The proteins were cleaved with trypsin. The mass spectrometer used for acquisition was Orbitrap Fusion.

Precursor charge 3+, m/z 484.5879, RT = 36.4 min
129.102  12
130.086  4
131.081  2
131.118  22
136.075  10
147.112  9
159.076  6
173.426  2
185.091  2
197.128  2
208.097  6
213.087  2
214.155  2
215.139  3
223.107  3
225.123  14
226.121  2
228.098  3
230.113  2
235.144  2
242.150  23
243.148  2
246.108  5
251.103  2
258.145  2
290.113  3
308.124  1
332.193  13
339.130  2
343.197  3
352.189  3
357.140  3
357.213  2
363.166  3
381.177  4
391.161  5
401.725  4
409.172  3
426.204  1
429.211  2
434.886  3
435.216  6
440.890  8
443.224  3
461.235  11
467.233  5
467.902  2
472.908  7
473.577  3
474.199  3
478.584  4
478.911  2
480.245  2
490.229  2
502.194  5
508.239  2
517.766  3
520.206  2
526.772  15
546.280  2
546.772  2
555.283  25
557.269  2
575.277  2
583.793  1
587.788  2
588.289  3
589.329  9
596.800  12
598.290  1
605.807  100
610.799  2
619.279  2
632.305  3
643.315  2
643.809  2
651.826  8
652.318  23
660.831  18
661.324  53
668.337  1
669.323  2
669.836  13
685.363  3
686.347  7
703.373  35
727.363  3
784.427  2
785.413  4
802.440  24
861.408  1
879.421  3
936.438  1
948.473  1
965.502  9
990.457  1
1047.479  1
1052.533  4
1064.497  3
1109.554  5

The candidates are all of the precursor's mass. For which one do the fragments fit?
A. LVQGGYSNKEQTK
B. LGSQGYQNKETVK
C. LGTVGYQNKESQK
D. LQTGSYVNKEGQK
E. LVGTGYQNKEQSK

D fits best.

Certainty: confident
Peak labels: 147.11 [y1]; 332.19 [y3]; 461.24 [y4]; 589.33 [y5]; 703.37 [y6]; 352.19 [y6 2+]; 802.44 [y7]; 401.73 [y7 2+]; 965.50 [y8]; 1052.53 [y9]; 526.77 [y9 2+]; 1109.55 [y10]; 555.28 [y10 2+]; 605.81 [y11 2+]; 669.84 [y12 2+]; 242.15 [b2]; 343.20 [b3]; 129.10 [y1-H2O]; 130.09 [y1-NH3]; 258.15 [y2-NH3]; 443.22 [y4-H2O]; 685.36 [y6-H2O]; 686.35 [y6-NH3]; 784.43 [y7-H2O]; 785.41 [y7-NH3]; 948.47 [y8-NH3]; 517.77 [y9-H2O 2+]; 546.28 [y10-H2O 2+]; 546.77 [y10-NH3 2+]; 596.80 [y11-H2O 2+]; 660.83 [y12-H2O 2+]; 661.32 [y12-NH3 2+]; 225.12 [b2-NH3]; 632.31 [b6-H2O]; 214.16 [a2]; 478.58 [precursor-H2O 3+]; 478.91 [precursor-NH3 3+]; 131.08 [TG-CO internal]; 159.08 [TG internal]; 223.11 [SY-CO internal]; 228.10 [TGS-H2O internal]; 230.11 [QT internal]; 246.11 [TGS internal]; 251.10 [SY internal]; 290.11 [GSY-H2O internal]; 308.12 [GSY internal]; 409.17 [TGSY internal]; 429.21 [NKEG internal]; 136.08 [immonium Y]